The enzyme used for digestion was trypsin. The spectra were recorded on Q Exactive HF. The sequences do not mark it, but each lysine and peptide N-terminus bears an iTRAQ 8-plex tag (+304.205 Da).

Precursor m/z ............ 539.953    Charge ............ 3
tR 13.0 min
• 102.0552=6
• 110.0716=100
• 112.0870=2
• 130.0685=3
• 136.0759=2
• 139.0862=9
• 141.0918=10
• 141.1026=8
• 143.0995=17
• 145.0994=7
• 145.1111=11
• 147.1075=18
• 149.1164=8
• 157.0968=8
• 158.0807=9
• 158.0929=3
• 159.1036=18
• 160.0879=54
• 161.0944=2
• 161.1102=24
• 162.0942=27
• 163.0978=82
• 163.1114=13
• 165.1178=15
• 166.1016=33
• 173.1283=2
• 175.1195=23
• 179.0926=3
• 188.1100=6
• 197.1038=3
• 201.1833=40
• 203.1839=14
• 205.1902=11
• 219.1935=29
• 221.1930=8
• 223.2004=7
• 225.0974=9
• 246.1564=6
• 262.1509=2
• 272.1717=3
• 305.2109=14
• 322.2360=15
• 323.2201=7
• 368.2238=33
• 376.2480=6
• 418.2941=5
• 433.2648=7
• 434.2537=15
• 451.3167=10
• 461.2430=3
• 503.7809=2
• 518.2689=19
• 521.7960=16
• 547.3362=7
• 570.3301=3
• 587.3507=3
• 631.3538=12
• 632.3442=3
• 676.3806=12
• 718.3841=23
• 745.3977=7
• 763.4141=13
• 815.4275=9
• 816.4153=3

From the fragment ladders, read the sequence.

A neutral mass of 1616.837 Da follows from the precursor at m/z 539.953 with charge 3+.

With water plus a proton (19.018) as the starting point, the y ladder from the C-terminus reads:
y1 175.1195: +156.1017 = R
y2 262.1509: +87.0314 = S
y? 461.2430: +199.0921 = possibly A + Q (order not shown)
y? 518.2689: +57.0259 = G
y? 631.3538: +113.0849 = L/I
y? 718.3841: +87.0303 = S
What is left from the last y ion to MH+: 899.46 = unidentified residues

From the N-terminus, the b series, with one proton (1.007) as its origin:
b1 434.2537: +433.2464 = E with the terminal +304.21
b2 547.3362: +113.0825 = L/I
b3 676.3806: +129.0444 = E
b4 763.4141: +87.0335 = S

Across the two ladders, b 763.4141 to the complement of y 718.3841: 137.05 = H

So far the sequence reads ELESHSLG[gap 199.0921]SR, with masses in place of the unread parts. I and L are not distinguished.

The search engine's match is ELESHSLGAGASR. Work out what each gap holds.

The gap of 199.0921 is AGA, calculated 199.096.
Total: 1616.843 Da calculated, 1616.837 Da from the precursor.

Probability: 99%
Explained peaks: immonium H at 110.0716; y8 at 718.3841; y1 at 175.1195; y6 at 518.2689; b1 at 434.2537; whole tag at 305.2109; b4 at 763.4141; y7 at 631.3538; b3 at 676.3806; b4-H2O at 745.3977; b2 at 547.3362; immonium E at 102.0552; y1-NH3 at 158.0929; y5 at 461.2430; y2 at 262.1509; immonium R-NH3 at 112.0870